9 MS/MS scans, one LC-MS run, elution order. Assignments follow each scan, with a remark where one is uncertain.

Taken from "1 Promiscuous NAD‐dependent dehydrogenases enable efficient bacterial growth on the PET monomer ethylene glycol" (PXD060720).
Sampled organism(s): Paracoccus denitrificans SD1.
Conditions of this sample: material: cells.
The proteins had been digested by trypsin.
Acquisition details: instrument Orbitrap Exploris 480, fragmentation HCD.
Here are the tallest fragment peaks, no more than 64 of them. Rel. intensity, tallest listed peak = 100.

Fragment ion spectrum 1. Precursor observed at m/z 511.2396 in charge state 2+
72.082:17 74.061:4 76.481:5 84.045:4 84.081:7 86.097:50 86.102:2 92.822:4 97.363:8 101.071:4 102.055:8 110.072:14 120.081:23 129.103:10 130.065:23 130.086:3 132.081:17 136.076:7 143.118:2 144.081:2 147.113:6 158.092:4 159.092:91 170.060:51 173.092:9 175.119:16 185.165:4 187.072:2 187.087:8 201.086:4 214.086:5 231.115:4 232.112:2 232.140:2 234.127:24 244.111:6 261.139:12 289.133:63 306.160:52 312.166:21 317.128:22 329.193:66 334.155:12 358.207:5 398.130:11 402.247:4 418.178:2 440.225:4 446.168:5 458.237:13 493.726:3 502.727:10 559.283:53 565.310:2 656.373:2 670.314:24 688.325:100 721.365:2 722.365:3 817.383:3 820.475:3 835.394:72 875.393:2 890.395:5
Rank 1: WFETEPGR
P(correct): 99%
Calculated mass: 1020.4665 Da
Bonds covered: 7 of 7
Species: Paracoccus denitrificans
Precursor neutral mass: 1020.465 Da
Stretches of unproven order: none
Fragment assignments: 688.325 -> y6, 159.092 -> imm W, 835.394 -> y7, 329.193 -> y3, 559.283 -> y5, 306.160 -> a2, 670.314 -> y6-H2O, 120.081 -> imm F, 312.166 -> y3-NH3, 175.119 -> y1, 458.237 -> y4, 334.155 -> b2, 502.727 -> precursor-NH3^2, 102.055 -> imm E, 440.225 -> y4-H2O, 74.061 -> imm T, 84.045 -> imm E-H2O, 158.092 -> y1-NH3, 817.383 -> y7-H2O, 232.140 -> y2

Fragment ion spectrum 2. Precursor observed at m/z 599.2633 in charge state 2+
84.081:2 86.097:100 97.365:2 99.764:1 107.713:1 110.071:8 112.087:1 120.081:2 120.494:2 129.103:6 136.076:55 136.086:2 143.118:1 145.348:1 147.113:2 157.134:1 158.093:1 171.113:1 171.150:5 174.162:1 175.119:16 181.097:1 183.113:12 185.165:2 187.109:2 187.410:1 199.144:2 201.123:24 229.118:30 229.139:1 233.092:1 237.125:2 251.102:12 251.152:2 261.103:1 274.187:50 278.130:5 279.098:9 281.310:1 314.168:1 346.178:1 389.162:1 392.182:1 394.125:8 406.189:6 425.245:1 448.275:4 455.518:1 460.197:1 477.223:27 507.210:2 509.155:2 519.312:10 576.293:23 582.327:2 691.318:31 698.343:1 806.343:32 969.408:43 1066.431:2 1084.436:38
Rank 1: IDYDDVAQCR
P(correct): 90%
Species: Paracoccus denitrificans
Precursor neutral mass: 1196.512 Da
Fragment assignments: 86.097 -> imm L/I, 136.076 -> imm Y, 969.408 -> y8, 1084.436 -> y9, 806.343 -> y7, 691.318 -> y6, 229.118 -> b2, 477.223 -> y4, 201.123 -> a2, 576.293 -> y5, 175.119 -> y1, 251.102 -> int. DY-CO, 279.098 -> int. DY, 394.125 -> int. DYD, 406.189 -> y3, 278.130 -> y2, 509.155 -> int. DYDD, 507.210 -> b4, 1066.431 -> y9-H2O, 143.118 -> int. VA-CO, 392.182 -> b3, 389.162 -> y3-NH3, 261.103 -> y2-NH3, 171.113 -> int. VA, 158.093 -> y1-NH3, 460.197 -> y4-NH3, 112.087 -> imm R-NH3

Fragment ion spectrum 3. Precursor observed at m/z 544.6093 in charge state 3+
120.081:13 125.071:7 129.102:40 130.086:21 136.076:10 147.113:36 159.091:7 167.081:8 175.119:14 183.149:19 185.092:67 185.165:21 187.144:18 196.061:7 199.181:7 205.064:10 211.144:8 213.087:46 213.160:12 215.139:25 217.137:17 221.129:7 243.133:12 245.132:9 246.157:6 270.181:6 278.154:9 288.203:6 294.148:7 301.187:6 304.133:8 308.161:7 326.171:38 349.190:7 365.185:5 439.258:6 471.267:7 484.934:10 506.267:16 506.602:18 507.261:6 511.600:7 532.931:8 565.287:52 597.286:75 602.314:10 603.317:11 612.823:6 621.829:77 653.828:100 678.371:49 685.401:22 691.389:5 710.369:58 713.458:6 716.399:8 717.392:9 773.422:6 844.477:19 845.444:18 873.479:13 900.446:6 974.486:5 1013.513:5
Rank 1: DPLLSRPEM[Oxidation]VEAMK
P(correct): 70%
Alternatives: DPLLSRPEMVEAM[Oxidation]K (20%)
The doubt is over which residue is modified.
Species: Paracoccus denitrificans
Precursor neutral mass: 1630.806 Da
Fragment assignments under the best match: 653.828 -> y11^2, 621.829 -> y11-CH4SO^2, 597.286 -> y10^2, 185.092 -> a2, 710.369 -> y12^2, 565.287 -> y10-CH4SO^2, 678.371 -> y12-CH4SO^2, 213.087 -> b2, 129.102 -> y1-H2O, 326.171 -> b3, 147.113 -> y1, 130.086 -> y1-NH3, 506.602 -> y13^3+i, 506.267 -> y13^3, 278.154 -> y2, 349.190 -> y3, 308.161 -> b3-H2O, 439.258 -> b4

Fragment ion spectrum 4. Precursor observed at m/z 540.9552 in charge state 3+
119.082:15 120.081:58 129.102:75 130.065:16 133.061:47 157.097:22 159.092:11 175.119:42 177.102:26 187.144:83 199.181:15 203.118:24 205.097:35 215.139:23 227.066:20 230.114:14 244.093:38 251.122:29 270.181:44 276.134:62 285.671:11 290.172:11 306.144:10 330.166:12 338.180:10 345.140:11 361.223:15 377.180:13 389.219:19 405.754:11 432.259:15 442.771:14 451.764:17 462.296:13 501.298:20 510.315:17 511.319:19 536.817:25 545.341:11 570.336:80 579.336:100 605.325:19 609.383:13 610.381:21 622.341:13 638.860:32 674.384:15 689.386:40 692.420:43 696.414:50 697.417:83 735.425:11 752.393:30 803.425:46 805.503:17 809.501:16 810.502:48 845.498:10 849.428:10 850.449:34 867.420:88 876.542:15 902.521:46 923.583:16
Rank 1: DQTGFAVGFKPAGGLR
P(correct): 99%
Calculated mass: 1619.8420 Da
Bonds covered: 8 of 15
Species: Paracoccus denitrificans
Precursor neutral mass: 1619.844 Da
Stretches of unproven order: D1-Q2, G4-F5, F9-K10, P11-L15
Fragment assignments: 570.336 -> y6, 120.081 -> imm F, 902.521 -> y9, 175.119 -> y1, 689.386 -> y14^2, 244.093 -> b2, 638.860 -> y13^2, 536.817 -> y11^2, 227.066 -> b2-NH3, 501.298 -> y10^2, 451.764 -> y9^2, 432.259 -> int. VGFK, 377.180 -> int. TGFA, 345.140 -> b3, 285.671 -> y6^2, 306.144 -> int. TGF, 845.498 -> y8
Probable second peptide in the scan: GFAILPGHLR/2 at m/z 540.82, with 205.097 -> b2, 276.134 -> b3, 389.219 -> b4, 579.336 -> y5, 692.420 -> y6, 805.503 -> y7, 876.542 -> y8

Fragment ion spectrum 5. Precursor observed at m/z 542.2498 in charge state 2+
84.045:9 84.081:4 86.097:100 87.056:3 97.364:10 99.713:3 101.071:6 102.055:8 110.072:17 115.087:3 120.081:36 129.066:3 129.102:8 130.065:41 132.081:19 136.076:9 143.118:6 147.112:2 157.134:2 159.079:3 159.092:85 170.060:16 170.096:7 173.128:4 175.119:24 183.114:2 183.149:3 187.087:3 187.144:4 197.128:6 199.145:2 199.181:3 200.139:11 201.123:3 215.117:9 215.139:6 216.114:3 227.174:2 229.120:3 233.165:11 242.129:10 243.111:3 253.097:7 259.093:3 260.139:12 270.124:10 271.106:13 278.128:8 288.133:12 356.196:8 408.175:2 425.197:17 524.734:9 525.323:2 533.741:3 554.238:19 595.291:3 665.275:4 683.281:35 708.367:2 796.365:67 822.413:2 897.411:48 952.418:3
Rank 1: WTLEEFCR
P(correct): 90%
Species: Paracoccus denitrificans
Precursor neutral mass: 1082.485 Da
Fragment assignments: 86.097 -> imm L/I, 159.092 -> imm W, 796.365 -> y6, 897.411 -> y7, 120.081 -> imm F, 683.281 -> y5, 175.119 -> y1, 554.238 -> y4, 425.197 -> y3, 260.139 -> a2, 288.133 -> b2, 270.124 -> b2-H2O, 84.045 -> imm E-H2O, 102.055 -> imm E, 278.128 -> y2, 197.128 -> int. TL-H2O, 215.139 -> int. TL, 665.275 -> y5-H2O, 187.144 -> int. TL-CO, 533.741 -> precursor-NH3^2, 259.093 -> int. EE

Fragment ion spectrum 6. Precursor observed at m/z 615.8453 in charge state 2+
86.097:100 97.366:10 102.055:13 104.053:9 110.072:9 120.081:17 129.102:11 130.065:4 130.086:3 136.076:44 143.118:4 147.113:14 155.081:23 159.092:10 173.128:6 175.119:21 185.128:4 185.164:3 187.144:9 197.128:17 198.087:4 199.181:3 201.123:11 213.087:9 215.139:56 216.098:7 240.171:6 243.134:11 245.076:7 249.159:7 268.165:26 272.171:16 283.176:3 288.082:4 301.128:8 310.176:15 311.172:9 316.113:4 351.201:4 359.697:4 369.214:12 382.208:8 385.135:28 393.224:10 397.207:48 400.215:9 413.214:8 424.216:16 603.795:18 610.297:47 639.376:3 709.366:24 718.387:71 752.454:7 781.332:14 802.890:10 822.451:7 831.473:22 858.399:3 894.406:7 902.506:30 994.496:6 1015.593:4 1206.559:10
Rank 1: AGSLALPLDAFR
P(correct): 99%
Calculated mass: 1229.6768 Da
Bonds covered: 6 of 11
Species: Paracoccus denitrificans
Precursor neutral mass: 1229.676 Da
Stretches of unproven order: A1-S3, P7-D9, A10-F11
Fragment assignments: 86.097 -> imm L/I, 718.387 -> y6, 902.506 -> y8, 831.473 -> y7, 175.119 -> y1, 120.081 -> imm F, 393.224 -> y3, 400.215 -> b5, 311.172 -> b4-H2O, 382.208 -> b5-H2O, 216.098 -> b3, 198.087 -> b3-H2O, 1015.593 -> y9, 359.697 -> y6^2
Probable second peptide in the scan: ELPGLEPDGDLVWNYK/3 at m/z 615.64, with 147.113 -> y1, 243.134 -> b2, 310.176 -> y2, 397.207 -> b4, 424.216 -> y3, 610.297 -> y4, 709.366 -> y5, 822.451 -> y6, 994.496 -> y8

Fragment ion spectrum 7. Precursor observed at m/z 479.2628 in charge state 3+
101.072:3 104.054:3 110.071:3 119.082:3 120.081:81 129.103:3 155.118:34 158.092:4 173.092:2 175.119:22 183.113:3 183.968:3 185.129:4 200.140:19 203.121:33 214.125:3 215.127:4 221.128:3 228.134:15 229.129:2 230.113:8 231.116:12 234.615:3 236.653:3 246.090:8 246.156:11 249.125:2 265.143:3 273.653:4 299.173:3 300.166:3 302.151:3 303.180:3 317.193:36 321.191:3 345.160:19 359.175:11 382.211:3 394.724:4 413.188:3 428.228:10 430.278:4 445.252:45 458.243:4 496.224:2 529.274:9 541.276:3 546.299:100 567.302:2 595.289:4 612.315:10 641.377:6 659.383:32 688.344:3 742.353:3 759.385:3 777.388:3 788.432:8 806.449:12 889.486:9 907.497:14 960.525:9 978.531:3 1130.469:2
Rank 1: VMNLATFLTQAAR
P(correct): 99%
Calculated mass: 1434.7653 Da
Bonds covered: 11 of 12
Species: Paracoccus denitrificans
Precursor neutral mass: 1434.767 Da
Stretches of unproven order: V1-M2
Fragment assignments: 546.299 -> y5, 120.081 -> imm F, 445.252 -> y4, 317.193 -> y3, 203.121 -> a2, 659.383 -> y6, 175.119 -> y1, 200.140 -> int. NL-CO, 345.160 -> b3, 228.134 -> int. NL, 907.497 -> y8, 231.116 -> b2, 806.449 -> y7, 359.175 -> int. MNL, 246.156 -> y2, 612.315 -> b6-H2O, 428.228 -> y4-NH3, 960.525 -> y9-H2O, 889.486 -> y8-H2O, 529.274 -> b5, 230.113 -> int. TQ, 788.432 -> y7-H2O, 246.090 -> int. MN, 641.377 -> y6-H2O, 273.653 -> y5^2, 158.092 -> y1-NH3, 185.129 -> int. LA, 394.724 -> y7-H2O^2, 458.243 -> b4, 759.385 -> b7-H2O, 299.173 -> int. NLA, 221.128 -> int. TF-CO, 978.531 -> y9, 104.054 -> imm M, 777.388 -> b7, 321.191 -> y6-H2O^2, 300.166 -> y3-NH3, 265.143 -> y5-NH3^2, 101.072 -> imm Q, 249.125 -> int. TF, 229.129 -> y2-NH3, 173.092 -> int. AT

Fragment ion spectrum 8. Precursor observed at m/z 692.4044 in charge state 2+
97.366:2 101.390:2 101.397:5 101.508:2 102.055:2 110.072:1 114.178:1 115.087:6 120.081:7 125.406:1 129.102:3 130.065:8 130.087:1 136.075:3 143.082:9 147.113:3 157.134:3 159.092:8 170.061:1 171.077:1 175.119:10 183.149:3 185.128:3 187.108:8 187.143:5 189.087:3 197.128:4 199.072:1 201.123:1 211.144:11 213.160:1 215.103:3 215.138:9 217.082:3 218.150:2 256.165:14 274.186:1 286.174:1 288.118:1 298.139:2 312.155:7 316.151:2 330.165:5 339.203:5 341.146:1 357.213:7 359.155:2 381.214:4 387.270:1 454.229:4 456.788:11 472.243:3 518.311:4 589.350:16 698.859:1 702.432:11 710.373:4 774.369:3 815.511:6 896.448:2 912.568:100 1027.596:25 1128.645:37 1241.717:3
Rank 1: AAITDPLIAMLVR
P(correct): 99%
Calculated mass: 1382.7956 Da
Bonds covered: 11 of 12
Species: Paracoccus denitrificans
Precursor neutral mass: 1382.794 Da
Stretches of unproven order: none
Fragment assignments: 912.568 -> y8, 1128.645 -> y10, 1027.596 -> y9, 589.350 -> y5, 256.165 -> b3, 456.788 -> y8^2, 702.432 -> y6, 211.144 -> int. PL, 175.119 -> y1, 215.138 -> int. IT, 143.082 -> b2, 357.213 -> b4, 312.155 -> int. ITD-H2O, 115.087 -> a2, 815.511 -> y7, 330.165 -> int. ITD, 339.203 -> b4-H2O, 187.143 -> int. IT-CO, 197.128 -> int. IT-H2O, 454.229 -> b5-H2O, 518.311 -> y4, 189.087 -> int. TD-CO, 472.243 -> b5, 185.128 -> int. AI, 183.149 -> int. PL-CO, 1241.717 -> y11, 157.134 -> int. AI-CO, 217.082 -> int. TD, 274.186 -> y2, 387.270 -> y3, 199.072 -> int. TD-H2O, 213.160 -> int. LV, 286.174 -> int. AIT

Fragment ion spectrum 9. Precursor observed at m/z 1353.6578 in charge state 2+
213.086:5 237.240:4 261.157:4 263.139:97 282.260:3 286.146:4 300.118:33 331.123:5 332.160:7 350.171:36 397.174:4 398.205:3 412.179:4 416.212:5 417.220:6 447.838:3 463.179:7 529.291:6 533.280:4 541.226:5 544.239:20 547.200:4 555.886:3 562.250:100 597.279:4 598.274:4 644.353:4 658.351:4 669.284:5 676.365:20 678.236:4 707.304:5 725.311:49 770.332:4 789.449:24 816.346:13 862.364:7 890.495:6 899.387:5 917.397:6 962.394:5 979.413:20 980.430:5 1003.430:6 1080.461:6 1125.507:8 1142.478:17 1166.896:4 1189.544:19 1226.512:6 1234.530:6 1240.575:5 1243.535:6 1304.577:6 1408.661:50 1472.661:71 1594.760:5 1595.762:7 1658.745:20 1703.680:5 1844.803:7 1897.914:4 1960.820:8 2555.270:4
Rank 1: FIISSQLITPENAEQFYYPDSPF
P(correct): 90%
Calculated mass: 2705.2901 Da
Bonds covered: 7 of 22
Species: Paracoccus denitrificans
Precursor neutral mass: 2705.301 Da
Stretches of unproven order: F1-I2, I3-Q6, I8-Y17, P19-D20, P22-F23
Fragment assignments: 562.250 -> y5, 263.139 -> y2, 725.311 -> y6, 350.171 -> y3, 300.118 -> int. PDS, 789.449 -> b7, 544.239 -> y5-H2O, 676.365 -> b6, 332.160 -> y3-H2O, 463.179 -> int. YPDS, 416.212 -> int. ISSQ, 213.086 -> int. PD, 669.284 -> int. PENAEQ, 541.226 -> int. PENAE, 707.304 -> y6-H2O, 397.174 -> int. PDSP, 261.157 -> b2, 412.179 -> int. PENA, 658.351 -> b6-H2O